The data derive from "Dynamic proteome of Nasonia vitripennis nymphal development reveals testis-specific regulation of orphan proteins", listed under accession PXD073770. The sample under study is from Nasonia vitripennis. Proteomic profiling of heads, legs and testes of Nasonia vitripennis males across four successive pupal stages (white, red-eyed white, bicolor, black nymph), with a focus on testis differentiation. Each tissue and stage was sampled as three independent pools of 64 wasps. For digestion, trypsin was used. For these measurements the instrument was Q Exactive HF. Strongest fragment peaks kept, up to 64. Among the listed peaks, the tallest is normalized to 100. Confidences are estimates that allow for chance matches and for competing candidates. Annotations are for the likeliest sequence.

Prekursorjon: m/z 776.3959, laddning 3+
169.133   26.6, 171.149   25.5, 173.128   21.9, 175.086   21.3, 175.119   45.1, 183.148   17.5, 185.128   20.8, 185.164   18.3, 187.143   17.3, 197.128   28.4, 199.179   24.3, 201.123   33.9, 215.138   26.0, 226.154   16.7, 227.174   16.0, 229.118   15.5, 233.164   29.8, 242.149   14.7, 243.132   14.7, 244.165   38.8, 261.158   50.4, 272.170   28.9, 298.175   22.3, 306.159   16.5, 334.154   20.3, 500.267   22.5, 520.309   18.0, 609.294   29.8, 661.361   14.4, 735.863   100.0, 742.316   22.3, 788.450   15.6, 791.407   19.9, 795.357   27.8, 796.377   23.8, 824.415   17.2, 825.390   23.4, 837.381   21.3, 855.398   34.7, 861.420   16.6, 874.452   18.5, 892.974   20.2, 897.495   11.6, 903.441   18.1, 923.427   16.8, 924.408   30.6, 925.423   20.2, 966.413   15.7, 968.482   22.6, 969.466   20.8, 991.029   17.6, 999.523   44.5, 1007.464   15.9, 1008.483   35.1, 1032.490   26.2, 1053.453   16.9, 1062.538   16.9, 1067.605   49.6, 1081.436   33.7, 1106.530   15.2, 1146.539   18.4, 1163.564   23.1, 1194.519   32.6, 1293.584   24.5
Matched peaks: y1+ +R at 175.119, y5+ at 742.316, y6+ +L at 855.398, y7+ +I at 968.482, b2+ +DL at 229.118, b7+ at 796.377, b9+ +PN at 1007.464, b10+ +V at 1106.530, b11+ +G at 1163.564, y6-CH4SO+ at 791.407, y6-H2O+ at 837.381, b11-NH3+ at 1146.539, a2+ at 201.123
Ranked matches:
  DLTDTHLPNVGPVILQEM[Oxidation]YR, firm
PTMs: oxidation on M18
Formula: C102H163N27O33S
Calculated mass: 2326.1627 Da
Error: +1.3 ppm
Explained intensity: 20%
Taxon: Nasonia vitripennis
Stretches of unproven order: D1-L2, T3-L7, P8-N9, P12-V13, Q16-Y19